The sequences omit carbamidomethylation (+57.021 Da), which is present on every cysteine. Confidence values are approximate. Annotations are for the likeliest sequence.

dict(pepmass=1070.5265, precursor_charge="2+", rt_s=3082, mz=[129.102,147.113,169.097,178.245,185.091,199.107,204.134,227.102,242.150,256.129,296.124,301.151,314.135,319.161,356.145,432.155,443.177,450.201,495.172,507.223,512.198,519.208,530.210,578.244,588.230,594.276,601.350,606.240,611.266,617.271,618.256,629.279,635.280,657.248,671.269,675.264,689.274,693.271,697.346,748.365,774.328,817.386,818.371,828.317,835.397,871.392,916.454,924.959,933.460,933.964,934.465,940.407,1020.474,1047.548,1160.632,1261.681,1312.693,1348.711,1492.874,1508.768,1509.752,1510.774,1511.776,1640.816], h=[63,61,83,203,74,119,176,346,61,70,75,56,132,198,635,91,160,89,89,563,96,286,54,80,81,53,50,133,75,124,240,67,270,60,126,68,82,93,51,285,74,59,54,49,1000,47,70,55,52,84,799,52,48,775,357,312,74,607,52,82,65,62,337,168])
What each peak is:
147.113	y1 +K
204.134	y2 +G
319.161	y3 +D
450.201	y4 +M
507.223	y5 +G
635.280	y6 +Q
748.365	y7 +L
835.397	y8 +S
934.465	y9 +V
1047.548	y10 +I
1160.632	y11 +L
1261.681	y12 +T
1348.711	y13 +S
1511.776	y14 +Y
1640.816	y15 +E
933.964	y17++ +PE
629.279	b6
129.102	y1-H2O
301.151	y3-H2O
617.271	y6-H2O
618.256	y6-NH3
817.386	y8-H2O
818.371	y8-NH3
916.454	y9-H2O
924.959	y17-H2O++
169.097	b2-H2O
256.129	b3-H2O
611.266	b6-H2O
774.328	b7-H2O
185.091	int(SP)
199.107	int(PE-CO)
227.102	int(PE)
242.150	int(LQ)
296.124	int(SPE-H2O)
314.135	int(SPE)
356.145	int(PEE)
432.155	int(QGMD)
443.177	int(SPEE)
519.208	int(PEEY)
606.240	int(PEEYS)
Sequence: VSSPEEYSTLIVSLQGMDGK - very strong
Mods: none
Formula: C92H150N22O34S
Monoisotopic mass: 2139.0406 Da
Matched intensity: 84%
Bond coverage: 16 of 19
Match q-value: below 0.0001
Neutral mass: 2139.038 Da
Order not shown by the fragments: V1-S3, P4-E5

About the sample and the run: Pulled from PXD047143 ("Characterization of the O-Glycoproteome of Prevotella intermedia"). Taxon: Prevotella intermedia ATCC 25611 = DSM 20706. Sample details: strain: ATCC 25611. Peptides were generated by digestion with trypsin. Spectra were acquired on Orbitrap Fusion Lumos.